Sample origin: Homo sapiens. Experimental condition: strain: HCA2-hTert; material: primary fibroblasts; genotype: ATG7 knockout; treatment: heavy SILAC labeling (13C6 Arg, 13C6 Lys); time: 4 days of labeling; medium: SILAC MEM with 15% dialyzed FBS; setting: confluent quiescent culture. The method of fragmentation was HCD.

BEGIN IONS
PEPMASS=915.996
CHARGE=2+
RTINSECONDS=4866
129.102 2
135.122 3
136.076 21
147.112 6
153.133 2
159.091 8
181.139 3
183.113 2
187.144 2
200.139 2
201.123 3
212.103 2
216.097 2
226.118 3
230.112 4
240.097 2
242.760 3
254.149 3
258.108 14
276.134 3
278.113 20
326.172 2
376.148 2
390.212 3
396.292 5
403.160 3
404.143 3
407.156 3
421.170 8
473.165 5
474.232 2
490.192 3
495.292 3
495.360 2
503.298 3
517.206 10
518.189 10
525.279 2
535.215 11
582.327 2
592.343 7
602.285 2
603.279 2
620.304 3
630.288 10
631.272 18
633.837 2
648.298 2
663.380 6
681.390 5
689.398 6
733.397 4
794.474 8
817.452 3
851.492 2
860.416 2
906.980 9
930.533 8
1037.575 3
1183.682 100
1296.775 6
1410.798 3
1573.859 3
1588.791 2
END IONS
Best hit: QEYNIPGVIQSVIGWK, firm
PTMs: none
Chemical formula: C85H131N21O24
Explained intensity: 78%
Cleavages seen: 10 of 15
Protein's organism: Homo sapiens
Observed mass: 1829.977 Da
Order not shown by the fragments: Q1-E2, P6-V8, S11-V12, G14-W15
Peaks accounted for: 129.102 y1-H2O, 136.076 Y immonium, 147.112 y1, 159.091 W immonium, 216.097 QS internal, 230.112 a2, 240.097 b2-H2O, 254.149 PGV internal, 258.108 b2, 278.113 YN internal, 390.212 y3, 403.160 b3-H2O, 404.143 b3-NH3, 407.156 EYN internal, 421.170 b3, 495.292 PGVIQ internal, 503.298 y4, 517.206 b4-H2O, 518.189 b4-NH3, 535.215 b4, 582.327 PGVIQS internal, 592.343 y11++, 620.304 a5, 630.288 b5-H2O, 631.272 b5-NH3, 648.298 b5, 689.398 y6, 817.452 y7, 906.980 p-H2O++, 930.533 y8, 1183.682 y11, 1296.775 y12, 1410.798 y13, 1573.859 y14